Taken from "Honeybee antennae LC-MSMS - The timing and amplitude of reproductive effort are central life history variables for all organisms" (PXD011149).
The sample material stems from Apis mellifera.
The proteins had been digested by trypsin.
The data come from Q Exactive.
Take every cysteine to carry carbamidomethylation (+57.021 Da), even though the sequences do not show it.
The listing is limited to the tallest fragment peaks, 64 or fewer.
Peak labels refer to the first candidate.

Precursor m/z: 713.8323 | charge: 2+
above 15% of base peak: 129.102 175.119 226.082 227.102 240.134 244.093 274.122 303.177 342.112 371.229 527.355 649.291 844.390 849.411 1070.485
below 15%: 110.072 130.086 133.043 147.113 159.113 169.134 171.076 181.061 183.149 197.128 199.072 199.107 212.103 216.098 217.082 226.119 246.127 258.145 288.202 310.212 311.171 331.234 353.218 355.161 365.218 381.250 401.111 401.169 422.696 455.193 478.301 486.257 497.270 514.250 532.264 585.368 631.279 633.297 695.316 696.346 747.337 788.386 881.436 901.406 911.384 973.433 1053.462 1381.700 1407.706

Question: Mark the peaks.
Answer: 175.119 y1 | 303.177 y2 | 633.297 y5 | 747.337 y6 | 844.390 y7 | 422.696 y7^2 | 973.433 y8 | 1070.485 y9 | 244.093 b2 | 1053.462 y9-17 | 226.082 b2-18 | 216.098 a2 | 199.107 int. PE-28 | 212.103 int. PN | 227.102 int. PE

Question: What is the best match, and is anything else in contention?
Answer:
1. ENLPEPNSQDQR, 0.99

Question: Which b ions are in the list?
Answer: b2.

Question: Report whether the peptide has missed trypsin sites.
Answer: None present.

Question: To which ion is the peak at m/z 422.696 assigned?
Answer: mz=422.696; ion=y7^2; description=the last 7 residues (PNSQDQR), charge 2+